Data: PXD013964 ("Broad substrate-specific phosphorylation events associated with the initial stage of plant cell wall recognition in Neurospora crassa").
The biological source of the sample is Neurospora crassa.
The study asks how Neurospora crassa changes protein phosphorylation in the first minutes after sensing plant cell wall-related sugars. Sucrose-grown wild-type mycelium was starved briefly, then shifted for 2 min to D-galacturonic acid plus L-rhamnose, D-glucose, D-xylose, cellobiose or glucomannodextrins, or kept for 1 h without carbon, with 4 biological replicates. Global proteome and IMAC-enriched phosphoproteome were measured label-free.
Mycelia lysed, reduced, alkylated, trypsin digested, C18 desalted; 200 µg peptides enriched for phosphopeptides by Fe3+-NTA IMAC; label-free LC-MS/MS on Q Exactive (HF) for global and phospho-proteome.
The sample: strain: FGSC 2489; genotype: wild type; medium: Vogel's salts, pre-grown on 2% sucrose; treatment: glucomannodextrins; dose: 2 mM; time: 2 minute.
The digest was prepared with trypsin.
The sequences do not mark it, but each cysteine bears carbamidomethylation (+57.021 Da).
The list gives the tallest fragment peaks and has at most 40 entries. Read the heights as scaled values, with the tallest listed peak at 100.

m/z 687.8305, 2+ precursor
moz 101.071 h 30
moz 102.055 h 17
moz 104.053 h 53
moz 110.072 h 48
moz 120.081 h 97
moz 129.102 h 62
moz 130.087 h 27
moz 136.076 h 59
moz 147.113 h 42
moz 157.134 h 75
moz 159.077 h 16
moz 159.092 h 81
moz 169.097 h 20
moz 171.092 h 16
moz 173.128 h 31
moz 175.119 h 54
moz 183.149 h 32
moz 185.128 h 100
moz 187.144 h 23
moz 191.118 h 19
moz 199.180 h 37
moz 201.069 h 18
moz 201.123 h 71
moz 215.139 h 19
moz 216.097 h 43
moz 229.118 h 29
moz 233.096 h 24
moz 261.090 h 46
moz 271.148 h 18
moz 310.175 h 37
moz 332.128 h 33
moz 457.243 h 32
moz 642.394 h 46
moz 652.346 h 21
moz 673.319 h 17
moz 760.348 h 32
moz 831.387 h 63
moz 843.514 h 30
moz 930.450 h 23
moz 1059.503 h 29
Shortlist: unassigned